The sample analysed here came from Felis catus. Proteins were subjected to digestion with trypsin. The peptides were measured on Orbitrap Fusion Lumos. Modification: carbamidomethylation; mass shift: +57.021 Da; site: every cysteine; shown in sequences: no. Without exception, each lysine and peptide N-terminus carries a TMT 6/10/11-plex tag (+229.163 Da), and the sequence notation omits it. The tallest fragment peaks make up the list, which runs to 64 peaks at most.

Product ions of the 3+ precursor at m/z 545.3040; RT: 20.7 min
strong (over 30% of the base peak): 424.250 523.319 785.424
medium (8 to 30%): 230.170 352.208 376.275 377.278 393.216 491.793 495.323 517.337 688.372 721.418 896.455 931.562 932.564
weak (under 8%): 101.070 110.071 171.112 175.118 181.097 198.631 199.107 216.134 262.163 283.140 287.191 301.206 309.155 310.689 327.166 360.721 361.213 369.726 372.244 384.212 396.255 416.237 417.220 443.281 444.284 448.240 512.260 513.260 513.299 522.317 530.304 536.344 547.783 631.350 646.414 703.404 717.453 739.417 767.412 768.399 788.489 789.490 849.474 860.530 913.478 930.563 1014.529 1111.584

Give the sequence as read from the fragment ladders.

The neutral mass is 1632.890 Da for the 3+ precursor at m/z 545.3040.

y ladder (C-terminus first), start = water + proton (19.018):
y1 175.118: +156.100 = R
y3 417.220: +242.102 = maybe N + Q; order not shown
y4 530.304: +113.084 = L/I
y5 631.350: +101.046 = T
y6 688.372: +57.022 = G
y7 785.424: +97.052 = P
y8 913.478: +128.054 = Q
y9 1014.529: +101.051 = T
y10 1111.584: +97.055 = P
Step from the last y ion to MH+: 522.31 = maybe H + R, after taking off the terminal +229.16; order not shown

b series from the N-terminal end, starting value H+ (1.007):
b1 287.191: +286.184 = G with the terminal +229.16
b2 424.250: +137.059 = H
b3 523.319: +99.069 = V
b5 721.418: +198.099 = maybe P + T; order not shown
b6 849.474: +128.056 = Q

Reading, N- to C-terminus: GHVPTQPGTL[242.102 Da]R (unresolved stretches are given as masses). L is written for L/I.

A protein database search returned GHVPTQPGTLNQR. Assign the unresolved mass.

242.102 = NQ (calculated 242.102)
Its calculated mass is 1632.890 Da, and the precursor gives 1632.890.

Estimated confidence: almost certain, 99%
Marked peaks:
101.070: immonium Q
110.071: immonium H
171.112: int. PT-CO
175.118: y1
181.097: int. PT-H2O
199.107: int. PT
230.170: cleaved tag
262.163: b3++
283.140: int. QPG
287.191: b1
309.155: int. PTQ-H2O
310.689: b4++
327.166: int. PTQ
352.208: b5-H2O++
361.213: b5++
384.212: y7-H2O++
393.216: y7++
396.255: a2
416.237: b6-H2O++
417.220: y3
424.250: b2
448.240: y8-H2O++
495.323: a3
523.319: b3
530.304: y4
547.783: y10-NH3++
631.350: y5
688.372: y6
703.404: b5-H2O
721.418: b5
767.412: y7-H2O
768.399: y7-NH3
785.424: y7
849.474: b6
896.455: y8-NH3
913.478: y8
1014.529: y9
1111.584: y10